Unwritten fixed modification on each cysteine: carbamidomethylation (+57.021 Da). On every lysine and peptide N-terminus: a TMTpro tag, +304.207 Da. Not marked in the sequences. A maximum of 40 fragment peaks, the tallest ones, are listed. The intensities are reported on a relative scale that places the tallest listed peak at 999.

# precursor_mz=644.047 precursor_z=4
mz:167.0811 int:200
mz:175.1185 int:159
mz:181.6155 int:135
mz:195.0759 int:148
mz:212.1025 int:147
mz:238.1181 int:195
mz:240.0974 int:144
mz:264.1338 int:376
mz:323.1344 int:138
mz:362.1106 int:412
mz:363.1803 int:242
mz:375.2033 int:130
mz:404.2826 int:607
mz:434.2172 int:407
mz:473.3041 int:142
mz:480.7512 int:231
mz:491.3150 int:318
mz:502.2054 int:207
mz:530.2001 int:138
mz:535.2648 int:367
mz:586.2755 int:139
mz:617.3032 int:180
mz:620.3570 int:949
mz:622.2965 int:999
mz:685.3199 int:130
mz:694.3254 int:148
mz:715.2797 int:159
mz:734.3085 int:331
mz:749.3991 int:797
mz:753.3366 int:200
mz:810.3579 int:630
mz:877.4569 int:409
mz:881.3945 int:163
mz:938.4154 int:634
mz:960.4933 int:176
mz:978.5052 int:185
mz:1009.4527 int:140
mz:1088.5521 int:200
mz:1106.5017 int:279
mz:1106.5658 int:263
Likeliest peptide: VSEEQTQPPS[+79.9663]PAGAGMSTAMGR (confidence 99%)
PTMs: phosphorylation on S10; Formula: C96[13C]7H171N28[15N]2O40PS2; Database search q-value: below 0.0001; Protein match: Gamma-interferon-inducible protein 16 (IFI16, Q16666); Protein positions: 144-165; Precursor neutral mass: 2572.159 Da; Order taken from the database: P8-S10, M20-G21
Identified fragments: 175.1185 [y1], 362.1106 [internal PPS[+79.9663]], 363.1803 [y3], 404.2826 [b1], 434.2172 [y4], 473.3041 [b2-H2O], 491.3150 [b2], 530.2001 [internal PPS[+79.9663]PA], 535.2648 [y5], 620.3570 [b3], 622.2965 [y6], 685.3199 [y15-H3PO4 2+], 734.3085 [y15 2+], 749.3991 [b4], 753.3366 [y7], 810.3579 [y8], 877.4569 [b5], 881.3945 [y9], 938.4154 [y10], 960.4933 [b6-H2O], 978.5052 [b6], 1009.4527 [y11], 1088.5521 [b7-H2O], 1106.5017 [y12], 1106.5658 [b7]

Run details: Sample: Homo sapiens. Digestion of the proteins employed trypsin. The mass spectrometer used was Orbitrap Eclipse, with HCD as the fragmentation method.